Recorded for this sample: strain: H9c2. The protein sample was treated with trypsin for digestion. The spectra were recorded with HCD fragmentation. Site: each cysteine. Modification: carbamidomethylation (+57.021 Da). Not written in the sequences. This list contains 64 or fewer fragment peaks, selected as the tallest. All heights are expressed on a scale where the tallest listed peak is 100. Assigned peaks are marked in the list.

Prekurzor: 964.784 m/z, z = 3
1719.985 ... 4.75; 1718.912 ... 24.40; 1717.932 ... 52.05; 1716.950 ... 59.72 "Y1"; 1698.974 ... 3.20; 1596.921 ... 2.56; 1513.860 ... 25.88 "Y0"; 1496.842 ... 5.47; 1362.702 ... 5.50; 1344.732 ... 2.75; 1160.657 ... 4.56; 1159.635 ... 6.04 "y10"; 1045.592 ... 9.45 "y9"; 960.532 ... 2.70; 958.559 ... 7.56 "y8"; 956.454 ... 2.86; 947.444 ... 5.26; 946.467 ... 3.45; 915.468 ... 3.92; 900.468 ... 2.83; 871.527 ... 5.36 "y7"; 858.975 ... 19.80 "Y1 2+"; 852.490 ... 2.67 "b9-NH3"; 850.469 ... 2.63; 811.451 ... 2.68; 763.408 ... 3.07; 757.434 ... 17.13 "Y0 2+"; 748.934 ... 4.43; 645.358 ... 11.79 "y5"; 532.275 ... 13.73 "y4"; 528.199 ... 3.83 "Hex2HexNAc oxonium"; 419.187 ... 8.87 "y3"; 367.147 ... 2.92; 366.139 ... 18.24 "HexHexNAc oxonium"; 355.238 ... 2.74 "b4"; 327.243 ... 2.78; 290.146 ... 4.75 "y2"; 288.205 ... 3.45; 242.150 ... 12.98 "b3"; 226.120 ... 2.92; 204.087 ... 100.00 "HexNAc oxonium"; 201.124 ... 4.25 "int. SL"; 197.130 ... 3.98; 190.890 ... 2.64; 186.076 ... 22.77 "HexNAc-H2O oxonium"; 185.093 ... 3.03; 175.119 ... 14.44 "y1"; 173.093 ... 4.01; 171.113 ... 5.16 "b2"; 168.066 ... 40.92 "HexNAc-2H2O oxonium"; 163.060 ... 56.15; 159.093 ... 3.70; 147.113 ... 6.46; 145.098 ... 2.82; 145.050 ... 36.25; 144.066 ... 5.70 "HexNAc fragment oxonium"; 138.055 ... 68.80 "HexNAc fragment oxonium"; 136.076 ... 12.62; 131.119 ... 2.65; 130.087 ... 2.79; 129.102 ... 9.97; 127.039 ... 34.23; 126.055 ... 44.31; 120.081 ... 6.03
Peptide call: LGALN(HexNAc2Hex6)SSLLLLEDR
Estimated confidence: 90%
Mods: an N-glycan of composition HexNAc2Hex6 on N5 | Elemental formula: C118H202N20O62 | Monoisotopic mass: 2891.3268 Da | Backbone bonds with an ion: 11 of 13 | Order taken from the database: L1-G2